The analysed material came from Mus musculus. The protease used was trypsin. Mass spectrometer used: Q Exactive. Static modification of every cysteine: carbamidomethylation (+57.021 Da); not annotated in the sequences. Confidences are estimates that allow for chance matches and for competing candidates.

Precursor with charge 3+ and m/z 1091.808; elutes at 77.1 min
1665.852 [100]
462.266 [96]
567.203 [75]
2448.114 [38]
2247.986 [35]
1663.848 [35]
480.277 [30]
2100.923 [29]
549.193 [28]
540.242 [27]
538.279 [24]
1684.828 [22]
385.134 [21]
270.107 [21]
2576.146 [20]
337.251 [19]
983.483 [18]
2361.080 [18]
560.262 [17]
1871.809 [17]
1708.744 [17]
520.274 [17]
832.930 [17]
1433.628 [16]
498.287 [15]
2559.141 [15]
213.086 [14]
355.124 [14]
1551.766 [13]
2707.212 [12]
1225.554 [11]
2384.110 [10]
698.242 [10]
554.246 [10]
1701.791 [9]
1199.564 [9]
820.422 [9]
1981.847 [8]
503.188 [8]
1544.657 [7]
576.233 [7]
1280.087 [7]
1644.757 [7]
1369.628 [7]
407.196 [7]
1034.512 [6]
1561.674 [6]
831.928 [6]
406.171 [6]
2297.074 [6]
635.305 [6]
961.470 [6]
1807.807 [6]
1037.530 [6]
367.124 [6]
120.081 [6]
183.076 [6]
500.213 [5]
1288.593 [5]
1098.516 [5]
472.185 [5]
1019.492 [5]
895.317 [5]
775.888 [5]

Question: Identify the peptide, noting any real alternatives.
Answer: [-17.0265]-QADGPDMQSLFTQYFQSM[+15.9949]TDYGKDLMEK (99%)

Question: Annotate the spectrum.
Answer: 120.081 = F immonium; 183.076 = b2; 213.086 = internal-PD; 270.107 = a3; 355.124 = b4; 385.134 = internal-DGPD; 407.196 = y3; 472.185 = internal-PDMQ; 520.274 = y4; 540.242 = internal-FTQY; 549.193 = b6-H2O; 567.203 = b6; 635.305 = y5; 698.242 = b7; 820.422 = y7; 895.317 = b9-H2O; 983.483 = y8; 1098.516 = y9; 1199.564 = y10; 1280.087 = y21-NH3^2; 1288.593 = y21^2; 1369.628 = y12-CH4SO; 1433.628 = y12; 1544.657 = y13-NH3; 1561.674 = y13; 1644.757 = y14-CH4SO; 1708.744 = y14; 1807.807 = y15-CH4SO; 1871.809 = y15; 1981.847 = y16-H2O; 2100.923 = y17; 2247.986 = y18; 2297.074 = y19-CH4SO; 2361.080 = y19; 2384.110 = y20-CH4SO; 2448.114 = y20; 2559.141 = y21-NH3; 2576.146 = y21; 2707.212 = y22